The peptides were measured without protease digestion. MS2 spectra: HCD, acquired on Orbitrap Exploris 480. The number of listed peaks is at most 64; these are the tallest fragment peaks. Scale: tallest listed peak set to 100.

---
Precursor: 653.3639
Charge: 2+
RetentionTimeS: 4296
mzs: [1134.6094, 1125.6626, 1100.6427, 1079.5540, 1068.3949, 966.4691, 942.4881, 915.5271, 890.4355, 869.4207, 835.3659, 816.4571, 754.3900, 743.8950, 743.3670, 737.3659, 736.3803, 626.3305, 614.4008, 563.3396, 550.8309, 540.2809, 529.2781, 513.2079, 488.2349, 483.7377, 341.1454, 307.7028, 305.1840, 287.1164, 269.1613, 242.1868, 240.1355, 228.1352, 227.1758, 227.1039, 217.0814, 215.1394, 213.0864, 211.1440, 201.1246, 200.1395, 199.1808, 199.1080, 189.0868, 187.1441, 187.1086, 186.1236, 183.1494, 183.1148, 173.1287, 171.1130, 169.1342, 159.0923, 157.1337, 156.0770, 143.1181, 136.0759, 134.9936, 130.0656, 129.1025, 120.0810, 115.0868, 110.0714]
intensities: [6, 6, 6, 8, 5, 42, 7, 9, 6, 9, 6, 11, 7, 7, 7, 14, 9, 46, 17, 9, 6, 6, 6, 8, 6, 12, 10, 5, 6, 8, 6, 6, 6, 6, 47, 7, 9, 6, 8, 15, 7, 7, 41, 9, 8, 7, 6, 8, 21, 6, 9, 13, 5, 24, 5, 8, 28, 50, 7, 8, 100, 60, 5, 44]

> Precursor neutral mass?
The value is 1304.713 Da, the product of (m/z − 1.00728) and 2.

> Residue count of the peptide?
Its length is 11 residues.

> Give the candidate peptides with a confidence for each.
{"LLLPDQPPYHL": 0.99}

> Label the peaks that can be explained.
| m/z | ion |
|---|---|
| 110.0714 | immonium H |
| 136.0759 | immonium Y |
| 199.1808 | a2+ |
| 227.1758 | b2+ |
| 269.1613 | y2+ |
| 341.1454 | PDQ internal |
| 483.7377 | y8++ |
| 529.2781 | y4+ |
| 540.2809 | y9++ |
| 626.3305 | y5+ |
| 737.3659 | y6-NH3+ |
| 754.3900 | y6+ |
| 869.4207 | y7+ |
| 966.4691 | y8+ |
| 1079.5540 | y9+ |